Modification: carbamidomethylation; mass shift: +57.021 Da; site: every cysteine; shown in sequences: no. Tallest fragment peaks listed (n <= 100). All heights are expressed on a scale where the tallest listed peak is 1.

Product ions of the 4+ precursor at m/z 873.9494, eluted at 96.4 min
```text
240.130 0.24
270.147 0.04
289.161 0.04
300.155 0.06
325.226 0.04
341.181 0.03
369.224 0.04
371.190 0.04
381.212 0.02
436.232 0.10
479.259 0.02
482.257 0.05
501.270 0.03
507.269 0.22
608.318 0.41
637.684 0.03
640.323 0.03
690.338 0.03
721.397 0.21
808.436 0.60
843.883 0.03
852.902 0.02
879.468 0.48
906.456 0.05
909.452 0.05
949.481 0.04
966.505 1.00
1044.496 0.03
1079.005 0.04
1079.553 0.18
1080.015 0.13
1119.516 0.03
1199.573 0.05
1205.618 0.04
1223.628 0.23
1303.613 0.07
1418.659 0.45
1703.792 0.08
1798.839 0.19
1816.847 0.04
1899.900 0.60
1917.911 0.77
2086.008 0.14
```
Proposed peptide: DLAALSSHEHELDPTSLTPAALGSLSASLTAFNR, probability 0.99
Modifications: none | Calculated monoisotopic mass: 3491.7532 Da | Explained intensity: 85% | Source protein: Protein transport protein BOS1 (SMACR_05632, A0A8S8ZN08) | Location: 18-51 | Species: Sordaria macrospora | Order not fixed by the main ion series: D1-A3, L5-L12, P14-S16, P19-A20, G23-L25, N33-R34
Matched peaks: 289.161 = y2 +NR | 436.232 = y3 +F | 507.269 = y4 +A | 608.318 = y5 +T | 721.397 = y6 +L | 808.436 = y7 +S | 879.468 = y8 +A | 966.505 = y9 +S | 1223.628 = y12 +GSL | 300.155 = b3 +DLA | 371.190 = b4 +A | 1303.613 = b12 | 1418.659 = b13 +D | 1703.792 = b16 +PTS | 1816.847 = b17 +L | 1917.911 = b18 +T | 2086.008 = b20 +PA | 1079.005 = b21²⁺ +A | 949.481 = y9-NH3 | 1205.618 = y12-H2O | 640.323 = b7-H2O | 1798.839 = b17-H2O | 1899.900 = b18-H2O | 270.147 = internal-TPA | 341.181 = internal-TPAA

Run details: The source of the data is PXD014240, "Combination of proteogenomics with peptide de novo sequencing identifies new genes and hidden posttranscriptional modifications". Source organism: Sordaria macrospora. Proteolytic enzyme: trypsin.